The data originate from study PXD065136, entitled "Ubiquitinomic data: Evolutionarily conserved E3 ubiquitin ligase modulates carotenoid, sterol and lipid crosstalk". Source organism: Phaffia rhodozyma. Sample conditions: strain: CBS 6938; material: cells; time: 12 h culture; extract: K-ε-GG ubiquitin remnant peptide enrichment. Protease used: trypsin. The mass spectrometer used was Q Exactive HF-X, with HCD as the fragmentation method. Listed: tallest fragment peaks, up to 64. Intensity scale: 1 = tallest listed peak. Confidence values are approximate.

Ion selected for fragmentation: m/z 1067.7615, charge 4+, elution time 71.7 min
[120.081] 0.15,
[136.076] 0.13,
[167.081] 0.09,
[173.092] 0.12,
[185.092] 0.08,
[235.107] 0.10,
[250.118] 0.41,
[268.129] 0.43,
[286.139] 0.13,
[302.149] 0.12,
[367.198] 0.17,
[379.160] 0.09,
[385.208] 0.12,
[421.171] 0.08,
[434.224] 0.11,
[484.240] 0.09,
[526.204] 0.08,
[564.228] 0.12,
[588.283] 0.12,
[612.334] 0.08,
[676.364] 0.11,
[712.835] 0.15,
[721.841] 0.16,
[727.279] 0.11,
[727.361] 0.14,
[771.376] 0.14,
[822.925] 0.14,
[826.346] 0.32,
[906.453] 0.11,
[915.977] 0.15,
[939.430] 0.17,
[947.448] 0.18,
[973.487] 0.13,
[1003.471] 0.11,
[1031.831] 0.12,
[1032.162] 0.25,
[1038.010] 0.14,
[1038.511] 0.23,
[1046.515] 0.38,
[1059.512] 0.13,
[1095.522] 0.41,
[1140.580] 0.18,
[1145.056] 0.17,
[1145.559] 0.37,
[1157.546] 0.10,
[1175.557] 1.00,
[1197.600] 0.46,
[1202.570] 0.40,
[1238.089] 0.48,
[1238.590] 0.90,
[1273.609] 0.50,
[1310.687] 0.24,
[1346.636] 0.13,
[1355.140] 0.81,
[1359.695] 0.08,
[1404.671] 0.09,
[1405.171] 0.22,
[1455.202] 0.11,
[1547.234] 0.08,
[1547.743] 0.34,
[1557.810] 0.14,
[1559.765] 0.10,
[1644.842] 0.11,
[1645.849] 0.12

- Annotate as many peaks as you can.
  434.22 y4; 676.36 y5; 906.45 y7; 1557.81 y13; 1644.84 y14; 822.93 y14++; 915.98 y16++; 973.49 y17++; 1038.01 y18++; 1095.52 y19++; 1145.06 y20++; 1202.57 y21++; 1238.09 y22++; 1273.61 y23++; 1355.14 y24++; 1404.67 y25++; 1455.20 y26++; 1547.23 y28++; 1031.83 y28+++; 173.09 b2; 564.23 b5; 947.45 b9; 1046.52 b10; 1175.56 b11; 588.28 b11++; 1559.77 b15; 1003.47 y8-H2O; 1346.64 y24-NH3++; 302.15 b3-H2O; 1157.55 b11-H2O; 721.84 b14-H2O++; 167.08 PS-H2O internal; 185.09 PS internal; 235.11 YA internal; 268.13 PST-H2O internal; 286.14 PST internal; 385.21 PSTV internal; 421.17 YAAD internal; 484.24 PSAVE internal; 120.08 imm. F; 136.08 imm. Y; 1032.16 y28+++ isotope; 1038.51 y18++ isotope; 1145.56 y20++ isotope; 1238.59 y22++ isotope; 1405.17 y25++ isotope; 1645.85 y14 isotope

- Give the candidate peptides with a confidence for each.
  ATFEDKPSAVEPSTVYAADVDEDSVSPTPLKDTEK[+114.0429]GTEK
Conf.: 98%

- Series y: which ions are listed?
  y4, y5, y7, y13, y14, y16, y17, y18, y19, y20, y21, y22, y23, y24, y25, y26 and y28.

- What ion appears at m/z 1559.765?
  The peak at m/z 1559.765 belongs to b15, i.e. the first 15 residues (ATFEDKPSAVEPSTV), charge 1+.